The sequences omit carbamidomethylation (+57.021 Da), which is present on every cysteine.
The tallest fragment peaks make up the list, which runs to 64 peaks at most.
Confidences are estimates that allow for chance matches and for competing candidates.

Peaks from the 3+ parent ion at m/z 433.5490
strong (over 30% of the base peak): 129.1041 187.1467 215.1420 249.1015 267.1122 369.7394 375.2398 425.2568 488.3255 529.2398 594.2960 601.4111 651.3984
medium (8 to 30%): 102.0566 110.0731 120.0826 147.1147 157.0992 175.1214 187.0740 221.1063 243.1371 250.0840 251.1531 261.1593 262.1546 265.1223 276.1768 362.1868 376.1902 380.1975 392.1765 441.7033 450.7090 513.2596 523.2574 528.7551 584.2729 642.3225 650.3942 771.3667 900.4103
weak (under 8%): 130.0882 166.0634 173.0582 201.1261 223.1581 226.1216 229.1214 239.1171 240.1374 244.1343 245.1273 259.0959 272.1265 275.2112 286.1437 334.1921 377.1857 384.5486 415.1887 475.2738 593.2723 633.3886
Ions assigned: y1 +R at 175.1214, y3 +GC at 392.1765, y4 +H at 529.2398, y4^2 at 265.1223, y5 +L at 642.3225, y6 +E at 771.3667, y7 +E at 900.4103, y7^2 at 450.7090, y9^2 +GV at 528.7551, y10^2 +E at 593.2723, b2 +IE at 243.1371, y6-H2O^2 at 377.1857, y7-H2O^2 at 441.7033, y10-H2O^2 at 584.2729, a2 at 215.1420, int. EGV at 286.1437, int. ELH-H2O at 362.1868, int. ELH at 380.1975, int. EGVE at 415.1887, imm(E) at 102.0566, imm(H) at 110.0731
Best hit: IEGVEELHGCR
Confidence: 99%
Modifications: only the fixed ones
Calculated mass: 1297.6085 Da
Explained intensity: 29%
Backbone bonds with an ion: 8 of 10
From protein: UDP-N-acetylglucosamine 1-carboxyvinyltransferase (murA, A0AAW8RAK4)
Observed mass: 1297.625 Da
Likely also present: DGVAFDGGK (2+, m/z 433.21): y1 at 147.1147, b2 at 173.0582, y3 at 261.1593, b3 at 272.1265, y4 at 376.1902, y5 at 523.2574, y6 at 594.2960

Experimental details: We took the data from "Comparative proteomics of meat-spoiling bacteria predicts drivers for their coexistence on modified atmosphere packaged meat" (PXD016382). Experimental condition: material: bacterial cells; medium: meat simulation medium; time: exponential growth phase. The protease here was trypsin. Note that the data were acquired on Q Exactive HF-X with HCD fragmentation.